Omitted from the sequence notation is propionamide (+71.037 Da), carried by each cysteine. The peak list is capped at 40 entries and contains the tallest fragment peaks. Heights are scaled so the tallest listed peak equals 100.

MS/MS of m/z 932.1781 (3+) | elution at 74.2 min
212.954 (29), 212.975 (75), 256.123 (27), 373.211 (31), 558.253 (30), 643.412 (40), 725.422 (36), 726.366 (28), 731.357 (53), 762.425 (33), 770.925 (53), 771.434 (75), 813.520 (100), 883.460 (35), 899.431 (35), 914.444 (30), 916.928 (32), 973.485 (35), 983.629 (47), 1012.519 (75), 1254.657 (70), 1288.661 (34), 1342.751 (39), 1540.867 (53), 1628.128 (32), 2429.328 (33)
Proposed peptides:
#1 EGTIKPGDTIIEPTSGNTGIGLALAAAVK (confidence 0.90)
Bond coverage: 7 of 28; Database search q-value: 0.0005; Source protein: Cystathionine beta-synthase (CBS, A0A3Q1LSY7); Residues: 160-188; Taxon: Bos taurus; Observed mass: 2793.512 Da; Stretches of unproven order: E1-T9, I11-E12, P13-T14, S15-T18, G19-I20, G21-L22, A23-K29
Peak identities: {"813.520": "y(9)+", "771.434": "y(17)++ 13C", "1012.519": "b(10)+", "1254.657": "b(12)+", "770.925": "y(17)++", "1540.867": "y(17)+", "983.629": "y(11)+", "643.412": "y(7)+", "1342.751": "y(15)+", "899.431": "b(9)+", "762.425": "y(17)-NH3++", "558.253": "int(PTSGNT)"}

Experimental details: Sample source (organism): Bos taurus. Sample conditions: strain: German Holstein; material: kidney cortex and medulla; medium: total mixed ration, 15% crude protein. Protease for the digest: trypsin. Mass spectrometer used: Q Exactive HF.